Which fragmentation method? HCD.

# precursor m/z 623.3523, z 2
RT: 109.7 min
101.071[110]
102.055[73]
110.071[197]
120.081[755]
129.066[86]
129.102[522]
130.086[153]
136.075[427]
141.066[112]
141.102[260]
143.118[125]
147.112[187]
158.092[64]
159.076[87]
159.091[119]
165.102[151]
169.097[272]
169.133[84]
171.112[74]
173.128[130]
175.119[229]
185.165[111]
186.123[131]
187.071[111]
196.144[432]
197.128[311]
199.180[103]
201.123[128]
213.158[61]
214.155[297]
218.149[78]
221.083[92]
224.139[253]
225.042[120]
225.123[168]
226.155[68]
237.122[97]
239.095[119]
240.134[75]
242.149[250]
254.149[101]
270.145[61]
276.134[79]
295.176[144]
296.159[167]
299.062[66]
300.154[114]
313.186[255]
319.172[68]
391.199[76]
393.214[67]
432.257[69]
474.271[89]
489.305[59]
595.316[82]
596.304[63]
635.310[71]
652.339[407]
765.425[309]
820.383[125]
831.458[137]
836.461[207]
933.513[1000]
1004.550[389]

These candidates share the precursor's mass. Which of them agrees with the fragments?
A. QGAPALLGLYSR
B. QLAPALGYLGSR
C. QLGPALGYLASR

Final answer: B, QLAPALGYLGSR. Looking at matched b and y ions, we get 2 for A, 11 for B and 4 for C.

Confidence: 0.99
Fragment matches:
m/z 933.513: y9
m/z 136.075: Y immonium
m/z 652.339: y6
m/z 1004.550: y10
m/z 765.425: y7
m/z 214.155: a2
m/z 169.097: int. AP
m/z 141.102: int. AP-CO
m/z 313.186: b3
m/z 224.139: b2-H2O
m/z 242.149: b2
m/z 175.119: y1
m/z 836.461: y8
m/z 225.123: b2-NH3
m/z 296.159: b3-NH3
m/z 295.176: b3-H2O
m/z 143.118: int. LG-CO
m/z 101.071: a1
m/z 595.316: y5
m/z 391.199: int. GYLG
m/z 240.134: int. APA
m/z 171.112: int. LG
m/z 635.310: y6-NH3
m/z 432.257: y4
m/z 319.172: y3
m/z 393.214: b4-NH3
m/z 158.092: y1-NH3